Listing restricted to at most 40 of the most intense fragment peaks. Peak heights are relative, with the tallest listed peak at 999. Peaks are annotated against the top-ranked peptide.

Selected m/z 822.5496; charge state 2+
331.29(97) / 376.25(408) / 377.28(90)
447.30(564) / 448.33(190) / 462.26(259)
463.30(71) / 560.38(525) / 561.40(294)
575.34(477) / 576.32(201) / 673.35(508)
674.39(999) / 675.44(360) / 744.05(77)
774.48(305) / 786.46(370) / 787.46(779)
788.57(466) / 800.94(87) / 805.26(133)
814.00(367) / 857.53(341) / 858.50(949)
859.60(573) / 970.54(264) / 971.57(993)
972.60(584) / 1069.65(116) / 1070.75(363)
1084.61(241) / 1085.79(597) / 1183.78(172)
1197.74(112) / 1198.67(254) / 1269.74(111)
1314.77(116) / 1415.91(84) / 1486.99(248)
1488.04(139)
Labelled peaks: y1 +K[+229.1629] = 376.25; y2 +A = 447.30; y3 +L = 560.38; y4 +L = 673.35; y5 +L = 786.46; y6 +A = 857.53; y7 +L = 970.54; y8 +V = 1069.65; b1 +[+229.1629]-T = 331.29; b2 +M = 462.26; b3 +L = 575.34; b4 +V = 674.39; b5 +L = 787.46; b6 +A = 858.50; b7 +L = 971.57; b8 +L = 1084.61; b9 +L = 1197.74; precursor-H2O 2+ = 814.00; y1 13C = 377.28; y2 13C = 448.33; b2 13C = 463.30; b3 13C = 576.32; b4 13C = 675.44; b5 13C = 788.57; b6 13C = 859.60; b7 13C = 972.60
Peptide: [+229.1629]-TMLVLALLLAK[+229.1629]
P(correct): 0.99
Mods: a TMT 6/10/11-plex tag on the N-terminus and a TMT 6/10/11-plex tag on K11
Share of listed intensity explained: 79%
Species: Homo sapiens

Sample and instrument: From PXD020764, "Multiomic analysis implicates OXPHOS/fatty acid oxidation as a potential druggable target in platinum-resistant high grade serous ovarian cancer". In terms of species, the sample is from Homo sapiens. Cell lysates digested, acetyl-lysine peptides enriched with an antibody, TMT-10plex labelled with a pooled bridge channel, analysed by LC-MS/MS on an Orbitrap Fusion. Recorded for this sample: material: cells; health: high grade serous ovarian cancer; extract: acetyl-lysine peptide enrichment (acetylome); multiplexed conditions: cell line pairs (platinum-sensitive and resistant), carboplatin 8 h, 24 h or vehicle, plus bridge channel. Proteolysis was carried out with trypsin. Spectra were acquired by CID fragmentation; the instrument was Orbitrap Fusion. Fragment tolerance: 0.5 m/z.